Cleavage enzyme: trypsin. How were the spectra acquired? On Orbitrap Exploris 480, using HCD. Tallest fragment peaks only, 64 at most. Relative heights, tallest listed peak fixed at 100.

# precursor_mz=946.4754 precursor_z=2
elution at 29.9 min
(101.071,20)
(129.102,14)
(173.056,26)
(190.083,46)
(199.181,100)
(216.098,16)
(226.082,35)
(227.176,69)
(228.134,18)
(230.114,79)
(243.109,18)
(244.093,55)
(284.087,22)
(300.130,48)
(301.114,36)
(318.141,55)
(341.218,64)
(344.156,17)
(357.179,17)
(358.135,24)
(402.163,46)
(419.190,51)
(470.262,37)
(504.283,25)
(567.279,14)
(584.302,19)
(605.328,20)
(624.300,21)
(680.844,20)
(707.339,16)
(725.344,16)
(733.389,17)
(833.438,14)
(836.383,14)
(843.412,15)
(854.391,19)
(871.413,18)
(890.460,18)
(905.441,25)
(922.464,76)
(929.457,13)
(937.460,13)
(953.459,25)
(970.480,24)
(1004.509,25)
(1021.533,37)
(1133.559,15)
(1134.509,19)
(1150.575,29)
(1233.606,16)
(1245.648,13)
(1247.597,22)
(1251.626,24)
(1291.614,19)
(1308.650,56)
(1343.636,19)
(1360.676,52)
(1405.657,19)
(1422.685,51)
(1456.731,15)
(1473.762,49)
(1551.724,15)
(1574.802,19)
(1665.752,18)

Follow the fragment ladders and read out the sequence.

For the precursor at m/z 946.4754 in charge state 2+, the neutral mass is 1890.936 Da.

y series, reading in from the C-terminus, initial value water plus a proton (19.018):
y2 190.083: +171.065 = a mass that would fit G + N
y3 318.141: +128.058 = Q
y4 419.190: +101.049 = T
y 922.464: +503.274 = an unresolved gap
y 1021.533: +99.069 = V
y 1150.575: +129.042 = E
y 1251.626: +101.051 = T
y 1308.650: +57.024 = G
y 1422.685: +114.035 = N
y 1551.724: +129.039 = E
How far from the last y ion to MH+? 340.22 = an unresolved gap

b series from the N-terminal end, starting value H+ (1.007):
b2 227.176: +226.169 = perhaps L/I + L/I
b3 341.218: +114.042 = N
b4 470.262: +129.044 = E
b5 584.302: +114.040 = N
b 871.413: +287.111 = a mass that would fit T + W
b 970.480: +99.067 = V
b 1245.648: +275.168 = a mass that would fit F + K
b 1360.676: +115.028 = D
b 1473.762: +113.086 = L/I
b 1574.802: +101.040 = T
(MH+ - H2O) less the final b ion: 299.13 = an unresolved gap

These steps get as far as [gap 226.169]NENGTEV[gap 275.168]DLTQ[gap 171.065], leaving the gaps open. Read L as L or I.

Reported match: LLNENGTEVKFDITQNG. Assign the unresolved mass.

The gap of 226.169 is LL, calculated 226.168.
The gap of 275.168 is KF, calculated 275.163.
The gap of 171.065 is NG, calculated 171.064.
Total: 1890.932 Da calculated, 1890.936 Da from the precursor.

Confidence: near certain, 99%
Explained peaks:
- y2+, 190.083
- y3+, 318.141
- y4+, 419.190
- y8+, 922.464
- y9+, 1021.533
- y10+, 1150.575
- y11+, 1251.626
- y12+, 1308.650
- y13+, 1422.685
- y14+, 1551.724
- b2+, 227.176
- b3+, 341.218
- b4+, 470.262
- b5+, 584.302
- b8+, 871.413
- b9+, 970.480
- b11+, 1245.648
- b12+, 1360.676
- b12++, 680.844
- b13+, 1473.762
- b14+, 1574.802
- y2-NH3+, 173.056
- y3-H2O+, 300.130
- y3-NH3+, 301.114
- y4-NH3+, 402.163
- y8-NH3+, 905.441
- y9-NH3+, 1004.509
- y10-NH3+, 1133.559
- y11-H2O+, 1233.606
- y12-NH3+, 1291.614
- y13-NH3+, 1405.657
- b5-NH3+, 567.279
- b6-NH3+, 624.300
- b7-NH3+, 725.344
- b8-NH3+, 854.391
- b9-NH3+, 953.459
- b12-NH3+, 1343.636
- b13-NH3+, 1456.731
- a2+, 199.181
- p-H2O++, 937.460
- internal NE-CO, 216.098
- internal NE-H2O, 226.082
- internal LN, 228.134
- internal TQ, 230.114
- internal QN, 243.109
- internal NE, 244.093
- internal TQN, 344.156
- internal LNE, 357.179
- internal NEN, 358.135
- internal EVKF, 504.283
- Imm-Q, 101.071